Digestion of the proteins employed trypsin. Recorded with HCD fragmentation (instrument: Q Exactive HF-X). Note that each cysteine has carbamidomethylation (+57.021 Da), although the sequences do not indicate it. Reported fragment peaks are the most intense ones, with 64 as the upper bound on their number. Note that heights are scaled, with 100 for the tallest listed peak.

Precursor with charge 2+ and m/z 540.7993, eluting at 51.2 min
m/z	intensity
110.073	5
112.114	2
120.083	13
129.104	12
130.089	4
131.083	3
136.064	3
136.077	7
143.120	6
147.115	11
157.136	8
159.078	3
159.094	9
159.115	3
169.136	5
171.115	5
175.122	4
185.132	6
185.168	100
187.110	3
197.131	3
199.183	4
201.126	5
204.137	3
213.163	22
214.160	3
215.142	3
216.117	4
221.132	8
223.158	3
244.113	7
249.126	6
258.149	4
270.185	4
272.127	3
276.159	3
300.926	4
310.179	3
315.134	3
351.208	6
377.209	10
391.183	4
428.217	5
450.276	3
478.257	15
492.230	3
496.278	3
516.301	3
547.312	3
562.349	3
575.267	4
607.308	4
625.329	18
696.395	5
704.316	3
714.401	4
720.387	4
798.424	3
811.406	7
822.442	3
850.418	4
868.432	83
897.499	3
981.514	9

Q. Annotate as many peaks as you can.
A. {"147.115": "y1 +K", "276.159": "y2 +E", "377.209": "y3 +T", "478.257": "y4 +T", "625.329": "y5 +F", "811.406": "y6 +W", "868.432": "y7 +G", "981.514": "y8 +I", "213.163": "b2 +VI", "270.185": "b3 +G", "129.104": "y1-H2O", "130.089": "y1-NH3", "258.149": "y2-H2O", "850.418": "y7-H2O", "185.168": "a2", "143.120": "internal IG-CO", "171.115": "internal IG", "216.117": "internal GW-CO", "221.132": "internal FT-CO", "244.113": "internal GW", "249.126": "internal FT", "391.183": "internal GWF", "492.230": "internal GWFT", "120.083": "imm(F)", "159.094": "imm(W)"}

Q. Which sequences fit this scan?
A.
- VIGWFTTEK	confident

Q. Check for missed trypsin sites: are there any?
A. No site was missed.

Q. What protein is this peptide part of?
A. YdbS-like PH domain-containing protein (BTBSAS_10297, A0A2X0QCS3, Brochothrix thermosphacta), residues 418 to 426 (other genes whose proteins hold it: 1).

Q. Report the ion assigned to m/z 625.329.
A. The ion observed at m/z 625.329 is y5. It represents the last 5 residues (FTTEK), charge 1+.

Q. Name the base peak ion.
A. m/z 185.168 corresponds to a2, i.e. the first 2 residues (VI), charge 1+, minus CO.